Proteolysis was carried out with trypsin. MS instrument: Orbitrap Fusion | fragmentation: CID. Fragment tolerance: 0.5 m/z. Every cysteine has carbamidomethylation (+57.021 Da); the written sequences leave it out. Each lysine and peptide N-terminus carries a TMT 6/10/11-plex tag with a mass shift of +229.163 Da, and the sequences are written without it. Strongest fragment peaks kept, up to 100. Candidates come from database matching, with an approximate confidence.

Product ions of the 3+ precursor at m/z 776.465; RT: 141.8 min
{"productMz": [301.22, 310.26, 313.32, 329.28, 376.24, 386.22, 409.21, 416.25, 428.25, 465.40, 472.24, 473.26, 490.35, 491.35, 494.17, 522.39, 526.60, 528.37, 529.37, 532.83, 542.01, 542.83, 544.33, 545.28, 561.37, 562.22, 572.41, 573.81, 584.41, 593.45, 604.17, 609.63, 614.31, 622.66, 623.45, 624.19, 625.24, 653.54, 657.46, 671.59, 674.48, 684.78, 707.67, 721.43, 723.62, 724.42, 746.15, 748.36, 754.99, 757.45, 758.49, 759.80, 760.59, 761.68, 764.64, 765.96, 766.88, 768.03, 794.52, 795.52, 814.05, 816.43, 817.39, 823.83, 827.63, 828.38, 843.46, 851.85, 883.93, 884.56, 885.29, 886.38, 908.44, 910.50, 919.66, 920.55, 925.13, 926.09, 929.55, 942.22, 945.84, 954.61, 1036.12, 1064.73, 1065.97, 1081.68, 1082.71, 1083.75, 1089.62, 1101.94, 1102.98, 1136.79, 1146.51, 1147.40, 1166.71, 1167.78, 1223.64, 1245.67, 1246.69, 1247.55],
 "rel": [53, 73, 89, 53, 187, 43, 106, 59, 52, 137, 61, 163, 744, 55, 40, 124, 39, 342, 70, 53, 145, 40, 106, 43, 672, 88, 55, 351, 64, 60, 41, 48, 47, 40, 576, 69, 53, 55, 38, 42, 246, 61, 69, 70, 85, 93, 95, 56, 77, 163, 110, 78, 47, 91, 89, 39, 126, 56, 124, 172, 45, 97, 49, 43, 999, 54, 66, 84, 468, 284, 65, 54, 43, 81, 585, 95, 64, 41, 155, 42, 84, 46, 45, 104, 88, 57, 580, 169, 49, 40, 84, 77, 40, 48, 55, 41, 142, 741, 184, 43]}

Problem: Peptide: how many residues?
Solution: 18 residues in total.

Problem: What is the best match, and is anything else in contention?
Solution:
1. VVTSEALCGVPVLVLANK, 0.99

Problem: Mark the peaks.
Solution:
a1	301.22
b1	329.28
y1	376.24
b2	428.25
b7 2+	465.40
y2-NH3	473.26
y2	490.35
y2 isotope	491.35
y8 2+	542.01
y3-NH3	544.33
y3-NH3 isotope	545.28
y3	561.37
y3 isotope	562.22
b9 2+	573.81
b10 2+	623.45
y4-NH3	657.46
y4	674.48
b12 2+	721.43
b6	816.43
b6 isotope	817.39
b14 2+	827.63
b15 2+	883.93
b16-H2O 2+	910.50
b16 2+	919.66
b7	929.55
y8-H2O	1064.73
y8	1082.71
y8 isotope	1083.75
b8	1089.62
b9	1146.51
b10	1245.67
b10 isotope	1246.69